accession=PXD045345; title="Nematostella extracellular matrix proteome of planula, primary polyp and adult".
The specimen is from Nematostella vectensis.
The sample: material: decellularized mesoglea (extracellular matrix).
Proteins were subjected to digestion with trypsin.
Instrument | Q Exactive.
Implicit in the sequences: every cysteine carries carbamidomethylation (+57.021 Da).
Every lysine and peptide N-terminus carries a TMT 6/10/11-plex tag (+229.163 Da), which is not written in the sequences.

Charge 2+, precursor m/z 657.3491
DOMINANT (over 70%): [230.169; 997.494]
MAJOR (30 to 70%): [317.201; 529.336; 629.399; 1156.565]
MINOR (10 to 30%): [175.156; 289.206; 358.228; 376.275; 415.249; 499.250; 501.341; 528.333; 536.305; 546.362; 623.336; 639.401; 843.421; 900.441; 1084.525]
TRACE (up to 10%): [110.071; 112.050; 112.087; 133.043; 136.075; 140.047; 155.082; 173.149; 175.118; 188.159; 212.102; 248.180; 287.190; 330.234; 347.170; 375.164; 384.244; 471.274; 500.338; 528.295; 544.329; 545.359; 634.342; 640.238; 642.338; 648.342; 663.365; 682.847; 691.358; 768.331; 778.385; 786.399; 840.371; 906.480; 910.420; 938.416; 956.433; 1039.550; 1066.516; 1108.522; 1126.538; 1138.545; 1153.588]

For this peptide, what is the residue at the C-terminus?
Residue: lysine (K).

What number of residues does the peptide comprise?
Its length is 8 residues.

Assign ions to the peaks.
376.28  y1
536.31  y2
623.34  y3
786.40  y4
843.42  y5
900.44  y6
997.49  y7
499.25  y7^2+
317.20  b1
471.27  b3
528.30  b4
691.36  b5
778.39  b6
938.42  b7
289.21  a1
663.37  a5
910.42  a7
648.34  prec-H2O^2+
212.10  int. PGG
375.16  int. PGGY
133.04  imm(C(cam))
136.08  imm(Y)
230.17  whole tag

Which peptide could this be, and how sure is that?
  SPGGYSCK | firm, 99%

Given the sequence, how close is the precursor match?
Compared with the calculated m/z (657.3498), the error amounts to -1.1 ppm.

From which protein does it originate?
EGF-like domain-containing protein (NEMVEDRAFT_v1g87929, A7RNQ6), residues 212 to 219.

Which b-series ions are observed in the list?
b1, b3, b4, b5, b6 and b7.